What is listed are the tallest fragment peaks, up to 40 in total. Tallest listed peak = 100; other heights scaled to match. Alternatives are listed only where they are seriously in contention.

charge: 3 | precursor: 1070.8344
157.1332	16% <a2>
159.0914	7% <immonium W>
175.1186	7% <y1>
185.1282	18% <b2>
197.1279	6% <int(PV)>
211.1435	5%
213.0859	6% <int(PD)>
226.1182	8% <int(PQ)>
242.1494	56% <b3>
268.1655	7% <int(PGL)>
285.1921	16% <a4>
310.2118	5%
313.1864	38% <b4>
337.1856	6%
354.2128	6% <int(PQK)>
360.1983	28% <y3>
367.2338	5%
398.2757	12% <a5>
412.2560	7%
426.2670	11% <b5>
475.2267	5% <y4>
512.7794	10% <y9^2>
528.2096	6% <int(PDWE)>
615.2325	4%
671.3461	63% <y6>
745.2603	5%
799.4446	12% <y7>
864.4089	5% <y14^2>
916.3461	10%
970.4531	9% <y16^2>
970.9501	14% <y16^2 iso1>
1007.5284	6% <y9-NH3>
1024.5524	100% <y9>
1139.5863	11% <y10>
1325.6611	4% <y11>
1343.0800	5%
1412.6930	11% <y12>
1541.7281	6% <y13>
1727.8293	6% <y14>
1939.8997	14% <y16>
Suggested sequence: ALGALVDSCAPGLCPDWESWDPQKPVDNAR
Est. probability: 99%
Molecular formula: C140H212N38O45S2
Explained intensity: 91%
Backbone bonds with an ion: 16 of 29
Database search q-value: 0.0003
Species: Homo sapiens
Observed mass: 3209.481 Da

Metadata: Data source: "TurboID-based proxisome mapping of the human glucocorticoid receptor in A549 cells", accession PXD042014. Taxonomy: Homo sapiens. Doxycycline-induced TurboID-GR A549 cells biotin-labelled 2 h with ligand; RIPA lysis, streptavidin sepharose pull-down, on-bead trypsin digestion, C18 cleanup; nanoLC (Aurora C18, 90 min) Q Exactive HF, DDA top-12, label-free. Sample details: strain: A549; material: cells; extract: streptavidin pull-down of biotinylated proteins. Protein cleavage by trypsin. Fragmentation: HCD; instrument: Q Exactive HF.